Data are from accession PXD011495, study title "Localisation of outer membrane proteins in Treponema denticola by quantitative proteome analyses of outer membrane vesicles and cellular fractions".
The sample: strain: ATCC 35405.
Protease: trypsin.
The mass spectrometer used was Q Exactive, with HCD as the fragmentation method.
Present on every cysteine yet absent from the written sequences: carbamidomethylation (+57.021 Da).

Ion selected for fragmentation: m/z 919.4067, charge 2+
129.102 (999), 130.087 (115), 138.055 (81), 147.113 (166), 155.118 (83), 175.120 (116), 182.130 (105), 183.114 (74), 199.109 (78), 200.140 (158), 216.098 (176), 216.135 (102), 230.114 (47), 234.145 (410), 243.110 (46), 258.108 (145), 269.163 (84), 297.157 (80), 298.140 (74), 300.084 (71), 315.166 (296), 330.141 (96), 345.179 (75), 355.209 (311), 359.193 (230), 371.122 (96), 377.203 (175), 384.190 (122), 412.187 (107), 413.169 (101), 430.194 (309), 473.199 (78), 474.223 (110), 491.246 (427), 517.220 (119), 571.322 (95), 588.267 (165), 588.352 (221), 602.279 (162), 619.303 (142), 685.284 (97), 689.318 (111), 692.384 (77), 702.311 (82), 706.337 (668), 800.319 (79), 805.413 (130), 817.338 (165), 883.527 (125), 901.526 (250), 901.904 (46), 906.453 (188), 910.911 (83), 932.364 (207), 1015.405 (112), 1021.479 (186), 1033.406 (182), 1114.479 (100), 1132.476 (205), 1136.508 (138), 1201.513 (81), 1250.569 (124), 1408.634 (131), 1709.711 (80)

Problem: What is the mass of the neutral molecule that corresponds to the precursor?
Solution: Subtract 1.00728 from the m/z and multiply the result by 2: 1836.799 Da.

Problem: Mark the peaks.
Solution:
129.102	y1-H2O+
706.337	y6+
491.246	y4+
234.145	y2+
430.194	b4+
315.166	b3+
359.193	y3-H2O+
932.364	b9+
1132.476	b11+
906.453	y8+
1021.479	y9+
1033.406	b10+
216.098	internal SQ
377.203	y3+
147.113	y1+
817.338	b8+
588.267	b6+
602.279	y5-NH3+
200.140	b2+
258.108	internal NE(me)
619.303	y5+
1136.508	y10+
1408.634	y13+
805.413	y7+
517.220	b5+
130.087	y1-NH3+
1015.405	b10-H2O+
689.318	y6-NH3+
474.223	y4-NH3+
412.187	b4-H2O+
182.130	b2-H2O+
216.135	y2-H2O+
413.169	b4-NH3+
685.284	b7-NH3+
330.141	internal SQN
702.311	b7+
1709.711	y16+
297.157	b3-H2O+
473.199	internal SQNE(me)
298.140	b3-NH3+
183.114	b2-NH3+
230.114	internal NE(me)-CO
243.110	internal QN

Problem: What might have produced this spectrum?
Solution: {"KADDSANDDTVSQNE(me)SK": "90%"}

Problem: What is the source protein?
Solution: Sec translocon accessory complex subunit YajC (yajC, Q73PW3), residues 121 to 137.